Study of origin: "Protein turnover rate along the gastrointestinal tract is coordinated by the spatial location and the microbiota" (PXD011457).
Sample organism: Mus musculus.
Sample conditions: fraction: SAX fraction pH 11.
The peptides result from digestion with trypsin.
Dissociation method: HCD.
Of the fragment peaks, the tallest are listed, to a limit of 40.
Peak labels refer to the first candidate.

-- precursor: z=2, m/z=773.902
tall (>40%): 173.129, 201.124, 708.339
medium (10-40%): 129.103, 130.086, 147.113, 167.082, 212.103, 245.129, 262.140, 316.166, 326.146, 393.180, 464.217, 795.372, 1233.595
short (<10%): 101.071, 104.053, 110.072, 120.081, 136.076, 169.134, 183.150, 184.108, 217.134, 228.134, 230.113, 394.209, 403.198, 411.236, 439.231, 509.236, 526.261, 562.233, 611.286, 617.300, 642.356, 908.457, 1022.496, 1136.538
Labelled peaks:
173.129: a2
201.124: b2
708.339: y6
795.372: y7
129.103: y1-H2O
212.103: internal PN
326.146: internal PNN
147.113: y1
262.140: y2
393.180: y3
130.086: y1-NH3
316.166: internal PFA
245.129: internal PF
464.217: y4
1233.595: y11
120.081: imm F
1022.496: y9
1136.538: y10
217.134: internal PF-CO
184.108: internal PN-CO
562.233: internal PFAMD
439.231: internal LPNN
908.457: y8
403.198: internal SPFA
104.053: imm M
526.261: internal PNNLS
617.300: y11++
611.286: y5
228.134: internal NL
Sequence: TVLPNNLSPFAMDK
P(correct): 99%
Mods: none | Chemical formula: C69H111N17O21S | Matched intensity: 89% | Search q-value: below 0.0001 | From protein: Histone acetyltransferase p300 (Ep300, B2RWS6) | Protein positions: 279-292 | Protein's organism: Mus musculus | Observed mass: 1545.789 Da | Residues the ladder does not order: T1-V2